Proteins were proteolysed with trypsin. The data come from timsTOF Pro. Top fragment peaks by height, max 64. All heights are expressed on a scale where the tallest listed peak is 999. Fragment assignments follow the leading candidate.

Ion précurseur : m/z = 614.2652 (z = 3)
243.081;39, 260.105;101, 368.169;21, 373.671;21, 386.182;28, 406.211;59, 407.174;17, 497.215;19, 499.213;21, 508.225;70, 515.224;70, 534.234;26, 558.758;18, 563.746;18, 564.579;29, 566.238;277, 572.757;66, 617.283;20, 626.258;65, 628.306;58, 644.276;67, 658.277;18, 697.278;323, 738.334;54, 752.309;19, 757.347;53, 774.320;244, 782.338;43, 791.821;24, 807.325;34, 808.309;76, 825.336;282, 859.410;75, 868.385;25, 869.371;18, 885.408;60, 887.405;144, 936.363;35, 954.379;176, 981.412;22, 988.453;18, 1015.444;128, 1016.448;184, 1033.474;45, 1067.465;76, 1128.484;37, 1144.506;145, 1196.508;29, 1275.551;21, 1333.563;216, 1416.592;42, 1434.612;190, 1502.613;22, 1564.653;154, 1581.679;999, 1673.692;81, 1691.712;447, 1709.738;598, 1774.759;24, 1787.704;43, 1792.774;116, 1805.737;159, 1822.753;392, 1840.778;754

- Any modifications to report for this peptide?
  Yes, report carbamidomethylation on C11 and carbamidomethylation on C12.

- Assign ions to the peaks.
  {"y3": 406.211, "y4": 566.238, "y5": 697.278, "y6": 825.336, "y7": 954.379, "y8": 1067.465, "y8 2+": 534.234, "y9": 1196.508, "y10": 1333.563, "y11": 1434.612, "y12": 1581.679, "y13": 1709.738, "b2": 260.105, "b3": 407.174, "b4": 508.225, "b6": 774.320, "b7": 887.405, "b8": 1016.448, "b9": 1144.506, "b9 2+": 572.757, "b10": 1275.551, "y6-NH3": 808.309, "y7-H2O": 936.363, "y10-H2O 2+": 658.277, "y11-H2O": 1416.592, "y12-NH3": 1564.653, "y12-H2O 2+": 782.338, "b2-NH3": 243.081, "b9-H2O 2+": 563.746, "a7": 859.410, "a8": 988.453, "p": 1840.778, "int FTH-H2O": 368.169, "int FTH": 386.182, "int FTHE": 515.224}

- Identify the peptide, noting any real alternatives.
  MQFTHEIEQMC(cam)C(cam)VK (confidence 0.99)

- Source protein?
  NIF system FeS cluster assembly NifU N-terminal domain-containing protein (Amuc_1902, B2UNK0), residues 1 to 14.